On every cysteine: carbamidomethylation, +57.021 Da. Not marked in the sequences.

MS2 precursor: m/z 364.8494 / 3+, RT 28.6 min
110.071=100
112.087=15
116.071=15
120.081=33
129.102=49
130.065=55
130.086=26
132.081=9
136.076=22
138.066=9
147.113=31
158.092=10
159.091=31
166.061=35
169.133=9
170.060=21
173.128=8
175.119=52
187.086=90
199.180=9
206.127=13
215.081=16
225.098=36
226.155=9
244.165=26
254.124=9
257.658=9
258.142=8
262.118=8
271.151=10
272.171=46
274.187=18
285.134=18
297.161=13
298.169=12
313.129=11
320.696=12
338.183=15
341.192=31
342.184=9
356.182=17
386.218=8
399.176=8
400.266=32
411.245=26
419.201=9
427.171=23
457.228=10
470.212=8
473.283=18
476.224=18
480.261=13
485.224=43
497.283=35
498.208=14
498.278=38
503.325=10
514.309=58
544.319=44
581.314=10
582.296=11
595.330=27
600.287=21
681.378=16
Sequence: (fo)-HFNAPSHVR
ID confidence: more likely than not
Fragment ions: 175.12 = y1 | 274.19 = y2 | 411.25 = y3 | 206.13 = y3++ | 498.28 = y4 | 595.33 = y5 | 298.17 = y5++ | 166.06 = b1 | 313.13 = b2 | 427.17 = b3 | 498.21 = b4 | 158.09 = y1-NH3 | 138.07 = a1 | 285.13 = a2 | 399.18 = a3 | 470.21 = a4 | 110.07 = H immonium | 112.09 = R-NH3 immonium | 120.08 = F immonium

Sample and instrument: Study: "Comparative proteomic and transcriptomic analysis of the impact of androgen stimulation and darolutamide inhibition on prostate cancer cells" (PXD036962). Sample from Homo sapiens. Cleavage enzyme: trypsin. Data were collected with HCD fragmentation on Q Exactive Plus.